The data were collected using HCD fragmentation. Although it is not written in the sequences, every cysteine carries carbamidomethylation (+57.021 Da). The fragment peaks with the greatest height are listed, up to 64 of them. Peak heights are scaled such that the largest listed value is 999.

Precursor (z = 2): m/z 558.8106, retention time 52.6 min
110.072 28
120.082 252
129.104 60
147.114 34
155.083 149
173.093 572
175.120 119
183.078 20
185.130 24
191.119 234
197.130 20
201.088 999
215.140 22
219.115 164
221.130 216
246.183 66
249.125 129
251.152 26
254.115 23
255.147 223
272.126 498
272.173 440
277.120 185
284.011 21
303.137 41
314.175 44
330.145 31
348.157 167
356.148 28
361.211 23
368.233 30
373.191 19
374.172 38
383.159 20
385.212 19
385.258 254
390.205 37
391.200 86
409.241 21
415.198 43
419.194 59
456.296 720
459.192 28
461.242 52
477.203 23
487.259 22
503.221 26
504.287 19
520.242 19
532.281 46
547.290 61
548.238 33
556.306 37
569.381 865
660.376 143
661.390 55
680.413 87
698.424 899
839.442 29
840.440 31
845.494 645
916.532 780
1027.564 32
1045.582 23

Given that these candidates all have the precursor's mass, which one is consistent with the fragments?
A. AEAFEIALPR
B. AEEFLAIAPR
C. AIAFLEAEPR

Result: A, AEAFEIALPR.

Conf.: 0.99
Peak identities:
Imm-F 120.082
a2 173.093
y1 175.120
b2-H2O 183.078
IA internal 185.130
AF-CO internal 191.119
b2 201.088
AF internal 219.115
FE-CO internal 249.125
b3-H2O 254.115
y2-NH3 255.147
b3 272.126
y2 272.173
FE internal 277.120
EIA internal 314.175
EAF-H2O internal 330.145
EAF internal 348.157
y3-NH3 368.233
y3 385.258
FEI internal 390.205
a4 391.200
b4 419.194
y4 456.296
AFEI internal 461.242
EAFE internal 477.203
a5 520.242
b5 548.238
y5 569.381
y6-H2O 680.413
y6 698.424
y7 845.494
y8 916.532
y9-H2O 1027.564
y9 1045.582